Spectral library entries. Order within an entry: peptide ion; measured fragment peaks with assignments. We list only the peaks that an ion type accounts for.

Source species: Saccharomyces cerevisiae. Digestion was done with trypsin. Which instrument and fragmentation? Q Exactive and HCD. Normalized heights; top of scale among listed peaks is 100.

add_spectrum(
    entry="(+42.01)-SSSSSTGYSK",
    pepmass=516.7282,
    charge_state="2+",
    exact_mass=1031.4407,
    productMz=[129.102, 130.050, 130.086, 136.075, 147.112, 199.071, 216.133, 234.144, 286.102, 312.652, 454.228, 555.276, 642.307, 729.340, 816.367],
    h=[87, 12, 34, 36, 62, 51, 9, 82, 32, 10, 64, 40, 59, 100, 15],
    label=["y1-H2O+", "b1+", "y1-NH3+", "immonium Y", "y1+", "b2-H2O+", "y2-H2O+", "y2+", "b3-H2O+", "y6-H2O++", "y4+", "y5+", "y6+", "y7+", "y8+"]
)
Certainty: 0.99